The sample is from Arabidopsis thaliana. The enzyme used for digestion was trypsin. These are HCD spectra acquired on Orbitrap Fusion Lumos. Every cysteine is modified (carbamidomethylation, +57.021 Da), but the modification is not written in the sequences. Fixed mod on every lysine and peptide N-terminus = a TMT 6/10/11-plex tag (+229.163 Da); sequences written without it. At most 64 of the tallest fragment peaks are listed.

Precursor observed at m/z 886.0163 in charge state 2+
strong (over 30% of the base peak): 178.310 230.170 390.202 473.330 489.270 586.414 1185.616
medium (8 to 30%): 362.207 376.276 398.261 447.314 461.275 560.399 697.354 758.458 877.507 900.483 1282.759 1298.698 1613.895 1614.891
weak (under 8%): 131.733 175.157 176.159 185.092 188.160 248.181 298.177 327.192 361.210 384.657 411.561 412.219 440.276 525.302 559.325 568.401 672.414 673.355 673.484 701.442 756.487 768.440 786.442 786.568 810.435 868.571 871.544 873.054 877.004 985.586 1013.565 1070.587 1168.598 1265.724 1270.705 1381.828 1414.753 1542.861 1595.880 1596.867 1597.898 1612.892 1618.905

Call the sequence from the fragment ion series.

Precursor m/z 886.0163 at 2+ works out to 1770.018 Da neutral mass.

y series read C-terminus first; origin at water plus a proton (19.018):
y1 376.276: +357.258 = K(+229.16)
y2 473.330: +97.054 = P
y3 586.414: +113.084 = L/I
y4 701.442: +115.028 = D
y5 758.458: +57.016 = G
y6 871.544: +113.086 = L/I
y7 985.586: +114.042 = N
y(n) 1282.759: +297.173 = residues not identified by this step
y(n) 1381.828: +99.069 = V
The whole peptide (MH+) lies 389.20 above the last y ion, matching C(+57.02) with the terminal +229.16

The b ions, taken from the N-terminus, build up from a proton (1.007):
b1 390.202: +389.195 = C(+57.02) with the terminal +229.16
b2 489.270: +99.068 = V
b4 673.355: +184.085 = possibly P + S
b5 786.442: +113.087 = L/I
b6 900.483: +114.041 = N
b7 1013.565: +113.082 = L/I
b8 1070.587: +57.022 = G
b9 1185.616: +115.029 = D
b10 1298.698: +113.082 = L/I
End of the b ladder to MH+ - H2O: 454.32 = possibly K(+229.16) + P

Sequence with mass gaps: CV<184.085>LNLGDLPK. Read L as L or I.

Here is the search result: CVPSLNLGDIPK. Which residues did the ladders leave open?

184.085: PS, 184.085 by calculation
Peptide mass: 1770.012 Da (calculated).

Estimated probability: 0.99
Peak annotations: 376.276: y1+, 473.330: y2+, 586.414: y3+, 701.442: y4+, 758.458: y5+, 871.544: y6+, 985.586: y7+, 1282.759: y10+, 1381.828: y11+, 390.202: b1+, 489.270: b2+, 673.355: b4+, 786.442: b5+, 900.483: b6+, 1013.565: b7+, 1070.587: b8+, 1185.616: b9+, 1298.698: b10+, 568.401: y3-H2O+, 1265.724: y10-NH3+, 1168.598: b9-NH3+, 362.207: a1+, 461.275: a2+, 1270.705: a10+, 877.004: parent-H2O++, 877.507: parent-NH3++, 185.092: int. PS, 298.177: int. PSL, 412.219: int. PSLN, 525.302: int. PSLNL, 230.170: cleaved tag